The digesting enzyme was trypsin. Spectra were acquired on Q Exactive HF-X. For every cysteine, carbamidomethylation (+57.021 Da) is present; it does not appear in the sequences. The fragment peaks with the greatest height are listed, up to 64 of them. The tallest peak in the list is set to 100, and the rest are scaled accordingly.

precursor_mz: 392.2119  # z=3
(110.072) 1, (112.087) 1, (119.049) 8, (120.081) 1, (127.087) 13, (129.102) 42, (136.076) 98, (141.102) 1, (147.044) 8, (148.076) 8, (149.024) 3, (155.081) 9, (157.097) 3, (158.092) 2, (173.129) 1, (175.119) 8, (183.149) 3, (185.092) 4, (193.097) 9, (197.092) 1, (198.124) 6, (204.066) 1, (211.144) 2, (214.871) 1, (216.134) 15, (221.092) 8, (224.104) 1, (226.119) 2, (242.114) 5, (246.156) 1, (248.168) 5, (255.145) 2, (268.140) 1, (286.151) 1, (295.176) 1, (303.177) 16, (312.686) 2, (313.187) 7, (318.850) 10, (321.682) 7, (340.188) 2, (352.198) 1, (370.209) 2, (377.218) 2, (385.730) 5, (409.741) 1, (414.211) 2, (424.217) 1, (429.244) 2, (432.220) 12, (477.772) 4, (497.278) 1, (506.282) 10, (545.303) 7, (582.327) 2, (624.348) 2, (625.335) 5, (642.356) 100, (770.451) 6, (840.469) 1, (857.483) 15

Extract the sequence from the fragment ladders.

Taking the precursor at m/z 392.2119 with its charge of 3+, we get a neutral mass of 1173.614 Da.

y ions read from the C-terminal end; the starting point is water plus a proton (19.018):
y1 175.119: +156.101 = R
y2 246.156: +71.037 = A
y3 303.177: +57.021 = G
y4 432.220: +129.043 = maybe E
y5 545.303: +113.083 = L/I
y6 642.356: +97.053 = P
y7 770.451: +128.095 = K
y8 857.483: +87.032 = S
Remaining mass between the last y ion and MH+: 317.14 = possibly M + W

Partial sequence: <317.14>SKPL<129.043>GAR. L is written for L/I.

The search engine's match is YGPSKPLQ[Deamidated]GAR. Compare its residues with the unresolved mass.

317.14 Da is YGP, whose residues add up to 317.138.
129.043 Da is Q[Deamidated], whose residues add up to 129.043.
Calculated mass 1173.614 Da; observed 1173.614 Da.

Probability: 0.99
Fragment ions:
mz,ion
175.119,y1
246.156,y2
303.177,y3
432.220,y4
545.303,y5
642.356,y6
321.682,y6++
770.451,y7
385.730,y7++
857.483,y8
429.244,y8++
477.772,y9++
318.850,y9+++
506.282,y10++
221.092,b2
158.092,y1-NH3
286.151,y3-NH3
414.211,y4-H2O
625.335,y6-NH3
377.218,y7-NH3++
497.278,y10-H2O++
193.097,a2
127.087,GP-CO internal
155.081,GP internal
157.097,PS-CO internal
183.149,PL-CO internal
185.092,PS internal
198.124,SK-H2O internal
211.144,PL internal
216.134,SK internal
224.104,GPS-H2O internal
242.114,GPS internal
295.176,PSK-H2O internal
313.187,PSK internal
340.188,PLQ[Deamidated] internal
370.209,GPSK internal
112.087,immonium R-NH3
136.076,immonium Y